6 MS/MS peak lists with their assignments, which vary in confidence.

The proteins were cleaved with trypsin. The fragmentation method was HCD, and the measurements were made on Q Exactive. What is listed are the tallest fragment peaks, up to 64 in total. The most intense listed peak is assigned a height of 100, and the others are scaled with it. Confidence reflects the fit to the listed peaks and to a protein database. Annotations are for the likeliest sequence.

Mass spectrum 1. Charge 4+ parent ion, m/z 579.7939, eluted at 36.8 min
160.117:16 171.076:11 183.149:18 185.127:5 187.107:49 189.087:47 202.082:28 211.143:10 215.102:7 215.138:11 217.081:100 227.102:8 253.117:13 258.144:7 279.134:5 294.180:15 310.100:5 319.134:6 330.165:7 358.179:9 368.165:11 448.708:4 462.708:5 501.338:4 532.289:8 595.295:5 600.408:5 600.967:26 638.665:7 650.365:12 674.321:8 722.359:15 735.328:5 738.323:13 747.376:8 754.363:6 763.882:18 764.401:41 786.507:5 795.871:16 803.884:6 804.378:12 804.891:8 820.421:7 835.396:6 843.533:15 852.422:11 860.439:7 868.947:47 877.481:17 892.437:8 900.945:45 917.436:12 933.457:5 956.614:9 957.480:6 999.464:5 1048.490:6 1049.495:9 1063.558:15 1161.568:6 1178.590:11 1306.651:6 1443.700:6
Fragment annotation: [(294.18, "y2"), (650.37, "y5"), (764.40, "y6"), (877.48, "y7"), (1063.56, "y8"), (532.29, "y8++"), (1178.59, "y9"), (1306.65, "y10"), (1443.70, "y11"), (722.36, "y11++"), (795.87, "y12++"), (852.42, "y13++"), (900.95, "y14++"), (600.97, "y14+++"), (957.48, "y15++"), (638.67, "y15+++"), (187.11, "b2"), (747.38, "y6-NH3"), (860.44, "y7-NH3"), (1161.57, "y9-NH3"), (763.88, "y12-CH4SO++"), (820.42, "y13-CH4SO++"), (868.95, "y14-CH4SO++"), (892.44, "y14-NH3++"), (330.17, "int SEL"), (358.18, "int PIM[Oxidation]"), (738.32, "int PIM[Oxidation]HQD")]
Proposed sequence: SVSELPIM[Oxidation]HQDWLNGK[Acetyl]EFK
Assignment confidence: 80%
Other candidates: something unlisted (prob. 20%)

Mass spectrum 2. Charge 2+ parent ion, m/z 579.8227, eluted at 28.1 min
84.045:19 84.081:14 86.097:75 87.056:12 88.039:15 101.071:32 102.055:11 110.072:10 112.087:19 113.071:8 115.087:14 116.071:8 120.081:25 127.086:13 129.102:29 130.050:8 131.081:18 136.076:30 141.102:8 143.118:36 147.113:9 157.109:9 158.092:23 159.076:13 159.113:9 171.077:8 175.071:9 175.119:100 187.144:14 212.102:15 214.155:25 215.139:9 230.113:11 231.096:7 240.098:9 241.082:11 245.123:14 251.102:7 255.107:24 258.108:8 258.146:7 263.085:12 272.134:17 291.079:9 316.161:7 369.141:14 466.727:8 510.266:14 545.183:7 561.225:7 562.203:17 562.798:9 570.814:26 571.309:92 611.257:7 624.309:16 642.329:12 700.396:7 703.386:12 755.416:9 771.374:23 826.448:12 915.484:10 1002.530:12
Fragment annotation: [(175.12, "y1"), (703.39, "y6"), (1002.53, "y8"), (642.33, "b4"), (755.42, "b5"), (826.45, "b6"), (157.11, "y1-H2O"), (158.09, "y1-NH3"), (245.12, "y2-NH3"), (316.16, "y3-NH3"), (570.81, "p-H2O++"), (571.31, "p-NH3++"), (212.10, "int AAS-H2O"), (230.11, "int AAS"), (86.10, "immonium L/I"), (112.09, "immonium R-NH3")]
Proposed sequence: RLE[Carbamidomethyl]WIAASR
Assignment confidence: 75%
Other candidates: something unlisted (prob. 25%)

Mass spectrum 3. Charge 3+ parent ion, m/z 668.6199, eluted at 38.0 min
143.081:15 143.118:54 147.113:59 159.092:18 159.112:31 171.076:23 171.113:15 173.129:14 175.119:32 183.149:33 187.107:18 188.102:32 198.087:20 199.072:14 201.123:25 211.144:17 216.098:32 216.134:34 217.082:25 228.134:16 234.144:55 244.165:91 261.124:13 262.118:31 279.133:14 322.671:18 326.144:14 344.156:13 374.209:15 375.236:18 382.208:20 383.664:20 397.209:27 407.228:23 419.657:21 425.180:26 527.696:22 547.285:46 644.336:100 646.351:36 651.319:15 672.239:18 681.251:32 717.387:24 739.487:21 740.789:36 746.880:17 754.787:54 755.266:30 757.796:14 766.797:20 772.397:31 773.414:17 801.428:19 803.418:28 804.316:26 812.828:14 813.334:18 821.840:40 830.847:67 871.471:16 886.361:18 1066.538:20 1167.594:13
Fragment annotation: [(147.11, "y1"), (234.14, "y2"), (397.21, "y3"), (830.85, "y14++"), (216.10, "b2"), (344.16, "b3"), (216.13, "y2-H2O"), (821.84, "y14-H2O++"), (886.36, "y15-NH3++"), (198.09, "b2-H2O"), (199.07, "b2-NH3"), (326.14, "b3-H2O"), (188.10, "a2")]
Proposed sequence: NTQPIMDTDGSYFVYSK and a potassium ion in place of a proton (+37.956 Da), position not fixed by the fragments
Assignment confidence: 40%
Other candidates: something unlisted (prob. 60%)

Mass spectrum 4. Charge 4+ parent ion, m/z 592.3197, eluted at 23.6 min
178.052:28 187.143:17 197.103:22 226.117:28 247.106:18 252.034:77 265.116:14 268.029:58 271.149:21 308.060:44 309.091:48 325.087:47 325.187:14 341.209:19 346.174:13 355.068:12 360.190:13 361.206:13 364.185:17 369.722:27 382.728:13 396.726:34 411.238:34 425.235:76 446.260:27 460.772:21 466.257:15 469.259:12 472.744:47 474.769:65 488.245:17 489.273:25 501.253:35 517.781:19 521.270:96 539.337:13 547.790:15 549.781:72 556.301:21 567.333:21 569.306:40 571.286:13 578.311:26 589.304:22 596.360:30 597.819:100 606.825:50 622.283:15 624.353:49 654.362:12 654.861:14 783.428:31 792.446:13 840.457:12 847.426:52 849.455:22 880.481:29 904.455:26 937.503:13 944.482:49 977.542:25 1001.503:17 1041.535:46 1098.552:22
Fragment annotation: [(622.28, "y5"), (847.43, "y7"), (944.48, "y8"), (472.74, "y8++"), (1041.54, "y9"), (521.27, "y9++"), (624.35, "b5"), (361.21, "b6++"), (849.46, "b7"), (425.24, "b7++"), (474.77, "b8++"), (556.30, "b9++"), (606.83, "b10++"), (937.50, "b16++"), (783.43, "y7-CH4SO"), (880.48, "y8-CH4SO"), (977.54, "y9-CH4SO"), (489.27, "y9-CH4SO++"), (569.31, "y10-NH3++"), (197.10, "b2-NH3"), (466.26, "b8-NH3++"), (547.79, "b9-NH3++"), (597.82, "b10-H2O++"), (654.36, "b11-H2O++"), (654.86, "b11-NH3++"), (226.12, "int PQ"), (247.11, "int YT-H2O"), (265.12, "int YT"), (325.19, "int PQV"), (346.17, "int VYT-H2O"), (364.19, "int VYT"), (488.25, "int PQVY")]
Proposed sequence: GRPK[Glutaryl]APQVYTIPPPKEQM[Oxidation]AK
Assignment confidence: 50%
Other candidates: something unlisted (prob. 50%)

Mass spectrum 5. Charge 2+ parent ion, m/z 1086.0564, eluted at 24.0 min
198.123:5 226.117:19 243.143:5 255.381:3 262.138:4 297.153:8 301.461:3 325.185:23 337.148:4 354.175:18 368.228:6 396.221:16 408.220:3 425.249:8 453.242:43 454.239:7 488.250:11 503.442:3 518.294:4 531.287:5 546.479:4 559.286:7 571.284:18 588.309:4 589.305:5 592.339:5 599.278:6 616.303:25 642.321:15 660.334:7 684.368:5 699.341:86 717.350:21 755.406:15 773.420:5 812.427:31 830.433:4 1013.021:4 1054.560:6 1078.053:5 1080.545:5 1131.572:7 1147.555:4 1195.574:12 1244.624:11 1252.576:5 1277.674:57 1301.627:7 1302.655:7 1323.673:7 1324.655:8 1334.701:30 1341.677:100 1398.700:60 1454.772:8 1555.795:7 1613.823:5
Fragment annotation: [(262.14, "y2"), (1301.63, "y10"), (1398.70, "y11"), (297.15, "b3"), (396.22, "b4"), (559.29, "b5"), (660.33, "b6"), (773.42, "b7"), (1013.02, "b17++"), (642.32, "b6-H2O"), (755.41, "b7-H2O"), (368.23, "a4"), (531.29, "a5")]
Proposed sequence: APQVYTIPPPK[Glutaryl]EQM[Oxidation]AKDK
Assignment confidence: 20%
Other candidates: APQVYTIPPPKEQM[Oxidation]AK[Glutaryl]DK (prob. 15%); something unlisted (prob. 65%)

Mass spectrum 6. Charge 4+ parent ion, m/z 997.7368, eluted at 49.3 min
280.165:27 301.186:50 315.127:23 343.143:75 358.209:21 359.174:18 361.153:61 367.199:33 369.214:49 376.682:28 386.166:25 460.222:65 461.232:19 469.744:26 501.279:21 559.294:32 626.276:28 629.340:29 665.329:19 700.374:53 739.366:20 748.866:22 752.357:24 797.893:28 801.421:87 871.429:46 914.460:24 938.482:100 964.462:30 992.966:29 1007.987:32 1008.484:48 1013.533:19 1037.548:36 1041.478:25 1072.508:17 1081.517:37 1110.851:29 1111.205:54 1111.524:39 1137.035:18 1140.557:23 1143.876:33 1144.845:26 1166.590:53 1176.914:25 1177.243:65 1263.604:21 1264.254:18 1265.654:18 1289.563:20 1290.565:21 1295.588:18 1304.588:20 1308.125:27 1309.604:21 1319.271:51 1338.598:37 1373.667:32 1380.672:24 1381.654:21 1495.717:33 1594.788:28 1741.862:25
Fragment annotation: [(501.28, "y4"), (629.34, "y5"), (700.37, "y6"), (801.42, "y7"), (938.48, "y8"), (469.74, "y8++"), (1037.55, "y9"), (1166.59, "y10"), (1265.65, "y11"), (1380.67, "y12"), (1495.72, "y13"), (1594.79, "y14"), (797.89, "y14++"), (1741.86, "y15"), (871.43, "y15++"), (964.46, "y16++"), (1007.99, "y17++"), (1081.52, "y18++"), (1308.13, "y22++"), (1072.51, "y27+++"), (1110.85, "y28+++"), (1143.88, "y29+++"), (1176.91, "y30+++"), (361.15, "b3"), (460.22, "b4"), (559.29, "b5"), (1373.67, "b12"), (461.23, "y8-NH3++"), (739.37, "y13-H2O++"), (1137.04, "y19-NH3++"), (343.14, "b3-H2O"), (1295.59, "b22-H2O++"), (359.17, "int C[Carbamidomethyl]VV"), (1008.48, "y17++ iso1"), (1177.24, "y30+++ iso1")]
Proposed sequence: VTC[Carbamidomethyl]VVVDISK[Acetyl]DDPEVQFSWFVDDVEVHTAQTQPR
Assignment confidence: 75%
Other candidates: something unlisted (prob. 25%)